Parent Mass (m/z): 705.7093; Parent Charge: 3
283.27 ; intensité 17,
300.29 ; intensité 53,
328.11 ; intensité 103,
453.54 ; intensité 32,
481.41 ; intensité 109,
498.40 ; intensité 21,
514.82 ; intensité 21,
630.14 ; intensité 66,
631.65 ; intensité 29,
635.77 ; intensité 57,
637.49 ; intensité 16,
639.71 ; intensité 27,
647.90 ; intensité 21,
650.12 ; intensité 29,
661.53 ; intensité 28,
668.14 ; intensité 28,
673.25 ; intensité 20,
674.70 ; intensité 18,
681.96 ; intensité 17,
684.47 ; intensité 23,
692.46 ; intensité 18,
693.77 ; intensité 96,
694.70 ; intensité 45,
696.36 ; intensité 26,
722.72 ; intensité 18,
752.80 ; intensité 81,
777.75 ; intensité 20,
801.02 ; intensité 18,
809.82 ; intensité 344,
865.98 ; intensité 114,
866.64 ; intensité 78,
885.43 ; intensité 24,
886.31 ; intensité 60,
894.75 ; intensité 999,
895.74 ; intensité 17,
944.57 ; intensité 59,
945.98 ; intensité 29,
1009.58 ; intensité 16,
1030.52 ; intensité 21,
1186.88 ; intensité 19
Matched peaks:
752.80  y14++
809.82  y15++ +N
865.98  y16++ +I
894.75  y17++ +G
328.11  b4+
498.40  b6+ +GI
481.41  b6-NH3+
Proposed peptides:
#1 GGNVGINSFGFGGSNVHIILR	90%
Chemical formula: C94H147N29O27
Error: +1.9 ppm
From protein: Fatty acid synthase (FASN, P49327)
Location: 385-405
Protein's organism: Homo sapiens
Observed mass: 2114.106 Da

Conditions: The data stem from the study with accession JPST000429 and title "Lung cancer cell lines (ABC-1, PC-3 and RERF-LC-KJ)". The sample material stems from Homo sapiens. Sample details: strain: PC-3; material: cells; health: lung adenocarcinoma. Cleaved with trypsin. The fragmentation method was CID, and the measurements were made on LTQ Orbitrap. Fragment masses are of low resolution, good to about 0.5 m/z.